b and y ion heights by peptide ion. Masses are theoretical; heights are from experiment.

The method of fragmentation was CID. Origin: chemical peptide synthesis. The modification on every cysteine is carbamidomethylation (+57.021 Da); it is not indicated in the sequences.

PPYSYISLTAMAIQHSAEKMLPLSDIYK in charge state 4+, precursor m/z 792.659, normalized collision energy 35
835.456[100] y7;
980.977[43] b18^2+;
972.517[40] y17^2+;
740.699[32] b20^3+;
778.394[32] b21^3+;
936.998[32] y16^2+;
1038.037[30] y18^2+;
916.456[23] b17^2+;
1045.025[20] b19^2+;
837.421[19] b15^2+;
1024.193[19] y27^3+;
1073.555[19] y19^2+;
816.427[17] y14^2+;
880.937[17] b16^2+;
948.540[17] y8;
747.897[15] y13^2+;
880.456[15] y15^2+;
418.232[14] y7^2+;
538.287[14] y4;
721.356[13] b6;
1124.079[13] y20^2+;
937.487[12] y25^3+;
1093.556[12] b10;
1167.087[12] b21^2+;
1079.581[10] y9;
625.319[9] y5;
908.476[9] y24^3+;
808.388[8] b7;
915.792[8] b25^3+;
921.472[8] b8;
692.360[7] y18^3+;
953.487[7] b26^3+;
1110.545[7] b20^2+;
716.039[6] y19^3+;
738.403[6] y6;
749.722[6] y20^3+;
1007.842[5] b27^3+;
1022.519[5] b9;
1224.597[5] b11;
423.260[4] y3;
608.271[4] b5;
1295.634[4] b12;
310.176[3] y2;
544.620[3] y14^3+;
604.341[3] y10^2+;
697.019[3] b19^3+;
704.381[3] y12^2+;
848.439[3] b23^3+;
358.176[2] b3;
474.774[2] y8^2+;
668.863[2] y11^2+;
810.745[2] b22^3+;
877.450[2] b24^3+;
991.842[2] y26^3+;
1180.621[2] y21^2+;
1207.676[2] y10;
1408.718[2] b13;
445.208[1] b4;
540.294[1] y9^2+

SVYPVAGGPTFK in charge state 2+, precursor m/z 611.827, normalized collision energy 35
518.777[100] y10^2+;
873.483[74] y9;
437.245[29] y9^2+;
350.171[19] b3;
1036.546[12] y10;
606.325[7] y6;
677.362[7] y7;
187.108[3] b2;
546.292[3] b5;
549.303[3] y5;
492.282[2] y4;
674.351[2] b7;
731.372[2] b8;
776.430[2] y8;
1076.541[2] b11

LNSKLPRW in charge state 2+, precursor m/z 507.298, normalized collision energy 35
458.251[100] y3;
443.261[94] b4;
450.756[90] y7^2+;
205.097[81] y1;
571.335[74] y4;
393.735[65] y6^2+;
786.462[61] y6;
405.253[48] b7^2+;
653.398[45] b6;
228.134[29] b2;
556.345[26] b5;
699.430[26] y5;
809.499[26] b7;
350.219[19] y5^2+;
315.166[13] b3;
361.198[13] y2;
286.171[10] y4^2+;
900.505[6] y7;
327.203[3] b6^2+

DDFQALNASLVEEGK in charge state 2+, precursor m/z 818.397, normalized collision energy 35
946.484[100] y9;
1059.568[62] y10;
761.404[61] y7;
1130.605[51] y11;
462.219[48] y4;
690.309[41] b6;
832.441[41] y8;
1174.574[37] b11;
577.225[36] b5;
561.288[32] y5;
875.389[31] b8;
674.372[21] y6;
703.370[11] y13^2+;
1303.616[11] b12;
1432.659[11] b13;
333.177[9] y3;
804.352[8] b7;
1075.505[8] b10;
506.188[7] b4;
962.421[7] b9;
1258.664[7] y12;
629.836[6] y12^2+;
378.130[5] b3;
760.883[3] y14^2+;
1489.681[2] b14

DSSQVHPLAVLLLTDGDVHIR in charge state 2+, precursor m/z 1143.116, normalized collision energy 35
1631.948[100] y15;
696.379[47] y6;
1085.603[37] y20^2+;
524.330[33] y4;
654.284[29] b6;
1251.706[28] y11;
1025.537[26] y9;
1589.853[26] b15;
912.453[25] y8;
1034.526[21] b10;
1350.774[19] y12;
1421.811[17] y13;
1373.779[16] b13;
935.458[15] b9;
1769.007[14] y16;
1260.695[13] b12;
1761.902[11] b17;
811.406[10] y7;
626.356[9] y11^2+;
864.421[8] b8;
885.007[7] y16^2+;
1474.826[7] b14;
1534.895[7] y14;
517.225[6] b5;
816.478[5] y15^2+;
1147.611[5] b11;
934.541[4] y17^2+;
1042.087[4] y19^2+;
1056.060[4] b20^2+;
425.262[3] y3;
999.518[3] b19^2+;
418.157[2] b4;
639.357[2] y5;
751.337[2] b7;
998.571[2] y18^2+;
1860.970[2] b18;
1998.029[2] b19;
930.989[1] b18^2+;
1646.875[1] b16

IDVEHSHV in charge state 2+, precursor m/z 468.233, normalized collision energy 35
409.693[100] b7^2+;
354.177[99] y6^2+;
707.347[55] y6;
411.691[52] y7^2+;
608.279[41] y5;
229.118[35] b2;
479.236[27] y4;
822.374[24] y7;
342.177[17] y3;
818.379[13] b7;
594.288[10] b5;
255.145[9] y2;
328.187[9] b3;
457.229[7] b4;
240.122[4] y4^2+;
304.643[4] y5^2+;
681.320[3] b6

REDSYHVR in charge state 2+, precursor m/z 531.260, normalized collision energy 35
661.342[100] y5;
401.178[87] b3;
887.401[53] b7;
394.670[36] b6^2+;
453.209[32] y7^2+;
175.119[25] y1;
788.332[23] b6;
444.204[20] b7^2+;
776.369[18] y6;
905.411[18] y7;
488.210[14] b4;
651.273[13] b5;
411.246[11] y3;
286.151[9] b2;
274.187[7] y2;
331.174[7] y5^2+;
574.310[7] y4;
287.658[5] y4^2+;
244.609[3] b4^2+;
388.688[3] y6^2+;
326.140[2] b5^2+